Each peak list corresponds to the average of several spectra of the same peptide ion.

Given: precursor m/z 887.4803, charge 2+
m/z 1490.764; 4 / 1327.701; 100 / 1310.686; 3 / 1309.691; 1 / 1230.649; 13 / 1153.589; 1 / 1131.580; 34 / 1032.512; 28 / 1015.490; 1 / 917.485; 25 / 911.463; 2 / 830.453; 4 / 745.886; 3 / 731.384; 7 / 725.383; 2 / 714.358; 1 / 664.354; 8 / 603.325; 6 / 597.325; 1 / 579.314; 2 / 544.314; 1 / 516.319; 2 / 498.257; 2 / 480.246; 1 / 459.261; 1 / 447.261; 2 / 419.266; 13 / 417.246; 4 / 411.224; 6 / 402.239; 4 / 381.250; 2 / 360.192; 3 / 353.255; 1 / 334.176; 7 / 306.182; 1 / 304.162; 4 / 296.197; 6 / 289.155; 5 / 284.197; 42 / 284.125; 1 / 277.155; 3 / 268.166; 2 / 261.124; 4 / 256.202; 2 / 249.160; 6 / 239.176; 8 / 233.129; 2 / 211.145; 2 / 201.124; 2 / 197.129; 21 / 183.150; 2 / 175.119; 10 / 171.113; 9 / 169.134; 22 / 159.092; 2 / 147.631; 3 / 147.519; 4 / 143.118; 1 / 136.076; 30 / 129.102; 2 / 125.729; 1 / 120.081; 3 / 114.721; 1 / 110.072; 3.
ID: LGLYPVVDSVQWIER (confidence 99%)
Modified residues: none | Formula: C83H128N20O23 | Theoretical neutral mass: 1772.9461 Da | Bond coverage: 13 of 14 | Order taken from the database: L1-G2
Peak labels:
mz,ion
136.076,Y immonium
143.118,a2
159.092,W immonium
169.134,internal PV-CO
171.113,b2
175.119,y1
197.129,internal PV
233.129,internal YP-CO
249.160,internal LY-CO
256.202,a3
261.124,internal YP
277.155,internal LY
284.197,b3
296.197,internal PVV
304.162,y2
334.176,internal GLY
360.192,internal YPV
411.224,internal PVVD
417.246,y3
419.266,a4
447.261,b4
459.261,internal YPVV
498.257,internal PVVDS
516.319,a5
544.314,b5
597.325,internal PVVDSV
603.325,y4
664.354,y11^2
714.358,y5-NH3
731.384,y5
745.886,y12^2
830.453,y6
917.485,y7
1015.490,y8-NH3
1032.512,y8
1131.580,y9
1230.649,y10
1309.691,y11-H2O
1310.686,y11-NH3
1327.701,y11
1490.764,y12

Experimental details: Source organism: Escherichia coli. Ions fragmented via HCD.